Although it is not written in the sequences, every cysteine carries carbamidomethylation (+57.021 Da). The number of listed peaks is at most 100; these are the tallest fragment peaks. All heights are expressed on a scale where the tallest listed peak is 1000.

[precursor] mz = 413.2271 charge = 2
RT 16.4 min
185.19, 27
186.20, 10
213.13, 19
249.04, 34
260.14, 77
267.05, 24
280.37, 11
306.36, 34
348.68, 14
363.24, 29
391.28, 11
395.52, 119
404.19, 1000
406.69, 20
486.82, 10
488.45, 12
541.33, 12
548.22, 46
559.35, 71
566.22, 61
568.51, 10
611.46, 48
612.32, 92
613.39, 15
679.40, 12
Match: EHGIEIK (0.95)
Modifications: none
Formula: C36H60N10O12
Monoisotopic mass: 824.4392 Da
Precursor error: +0.5 ppm
Explained intensity: 72%
Cleavages seen: 2 of 6
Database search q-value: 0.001
Measured neutral mass: 824.440 Da
Fragment annotation: 404.19 parent-18^2+ | 260.14 y2 | 559.35 y5 | 566.22 b5 | 548.22 b5-18 | 249.04 b2-18 | 267.05 b2

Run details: Sample: Staphylococcus aureus subsp. aureus str. Newman. Experimental condition: strain: Newman; material: cells; medium: chemically defined medium without methionine; treatment: methionine addition after methionine deprivation; dose: 10 mM methionine; time: 240 min after methionine addition; method: Orbitrap Elite, label-free. Proteolysis was carried out with trypsin. Frag. method: CID. Expect fragment mass errors of up to 0.5 m/z.